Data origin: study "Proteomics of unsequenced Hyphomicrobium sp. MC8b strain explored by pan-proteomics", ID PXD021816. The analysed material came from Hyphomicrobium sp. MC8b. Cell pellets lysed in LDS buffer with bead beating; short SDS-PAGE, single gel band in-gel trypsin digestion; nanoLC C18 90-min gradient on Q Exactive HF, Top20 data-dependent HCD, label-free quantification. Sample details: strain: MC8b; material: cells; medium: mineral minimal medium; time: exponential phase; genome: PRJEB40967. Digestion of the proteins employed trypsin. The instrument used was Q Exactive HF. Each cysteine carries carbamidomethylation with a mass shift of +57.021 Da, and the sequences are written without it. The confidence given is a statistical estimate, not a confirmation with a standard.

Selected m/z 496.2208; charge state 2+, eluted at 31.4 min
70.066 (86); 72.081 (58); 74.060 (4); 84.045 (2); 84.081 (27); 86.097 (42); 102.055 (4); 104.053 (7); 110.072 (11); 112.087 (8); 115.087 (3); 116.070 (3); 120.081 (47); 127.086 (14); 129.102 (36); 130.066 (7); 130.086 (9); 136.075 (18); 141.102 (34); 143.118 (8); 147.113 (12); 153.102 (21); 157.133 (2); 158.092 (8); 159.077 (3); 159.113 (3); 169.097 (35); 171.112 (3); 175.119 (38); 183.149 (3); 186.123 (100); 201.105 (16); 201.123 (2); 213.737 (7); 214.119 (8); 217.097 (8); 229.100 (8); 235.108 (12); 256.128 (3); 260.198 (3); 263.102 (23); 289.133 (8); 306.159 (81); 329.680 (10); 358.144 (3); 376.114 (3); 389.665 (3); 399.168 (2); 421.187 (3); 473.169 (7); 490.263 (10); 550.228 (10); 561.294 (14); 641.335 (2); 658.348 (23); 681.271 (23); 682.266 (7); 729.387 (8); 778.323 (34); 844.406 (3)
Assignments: 70.066: immonium P | 72.081: immonium V | 84.045: immonium E-H2O | 102.055: immonium E | 104.053: immonium M | 112.087: immonium R-NH3 | 158.092: y1-NH3+ | 175.119: y1+ | 186.123: a2+ | 201.105: int(PM-CO) | 214.119: b2+ | 229.100: int(PM) | 289.133: y2-NH3+ | 306.159: y2+ | 358.144: int(PME) | 389.665: y6++ | 421.187: y3+ | 473.169: int(PMED) | 550.228: y4+ | 681.271: y5+ | 778.323: y6+
ID: NVPMEDMR
Reliability: near certain
Modifications: none
Molecular formula: C39H66N12O14S2
Monoisotopic mass: 990.4263 Da
Bond coverage: 6 of 7
Source protein: Serine--glyoxylate aminotransferase (SAMN04488557_3114, A0A1I7NRR5)
Measured neutral mass: 990.427 Da